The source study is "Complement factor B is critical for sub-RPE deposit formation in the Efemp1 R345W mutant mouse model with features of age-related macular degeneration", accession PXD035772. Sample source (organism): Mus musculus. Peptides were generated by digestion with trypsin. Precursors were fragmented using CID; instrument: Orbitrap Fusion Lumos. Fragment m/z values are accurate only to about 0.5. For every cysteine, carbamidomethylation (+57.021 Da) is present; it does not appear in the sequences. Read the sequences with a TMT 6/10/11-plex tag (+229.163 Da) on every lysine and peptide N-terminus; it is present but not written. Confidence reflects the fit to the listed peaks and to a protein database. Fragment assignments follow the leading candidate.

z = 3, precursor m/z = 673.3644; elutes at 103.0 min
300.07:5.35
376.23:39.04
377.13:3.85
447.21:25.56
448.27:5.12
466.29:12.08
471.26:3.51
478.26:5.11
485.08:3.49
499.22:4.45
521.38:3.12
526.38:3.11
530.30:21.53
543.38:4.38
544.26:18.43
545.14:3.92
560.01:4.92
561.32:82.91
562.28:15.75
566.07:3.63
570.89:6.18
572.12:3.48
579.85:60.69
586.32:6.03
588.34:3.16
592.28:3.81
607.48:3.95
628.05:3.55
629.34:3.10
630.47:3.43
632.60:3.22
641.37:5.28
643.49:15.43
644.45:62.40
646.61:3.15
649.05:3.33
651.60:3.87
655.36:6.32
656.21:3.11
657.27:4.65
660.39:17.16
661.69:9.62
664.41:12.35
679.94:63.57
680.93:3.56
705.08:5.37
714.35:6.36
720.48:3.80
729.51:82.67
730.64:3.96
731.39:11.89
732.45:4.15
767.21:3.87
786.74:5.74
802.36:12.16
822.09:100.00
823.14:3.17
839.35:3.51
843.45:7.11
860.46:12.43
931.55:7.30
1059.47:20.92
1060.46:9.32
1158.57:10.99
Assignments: 376.23 is y1, 377.13 is y1+i, 447.21 is y2, 448.27 is y2+i, 466.29 is b6(2+), 471.26 is b2, 530.30 is b7(2+), 544.26 is y8(2+) or y3-NH3, 561.32 is y3, 562.28 is y3+i, 579.85 is b8(2+), 586.32 is b3, 644.45 is b9(2+), 655.36 is b4-H2O, 656.21 is b4-H2O+i, 660.39 is y4, 664.41 is y10-H2O(2+), 679.94 is b10(2+), 714.35 is y5-NH3, 729.51 is b11(2+), 731.39 is y5, 732.45 is y5+i, 802.36 is b5, 822.09 is b13(2+), 843.45 is y6-NH3, 860.46 is y6, 931.55 is b6, 1059.47 is b7, 1060.46 is b7+i, 1158.57 is b8
Top hit: LQDSEEQVEAVNAK
Probability correct: 0.99
Elemental formula: C80[13C]8H146N20[15N]2O31 | Theoretical neutral mass: 2017.0733 Da | Cleavages seen: 11 of 13 | Organism: Mus musculus | Neutral mass: 2017.071 Da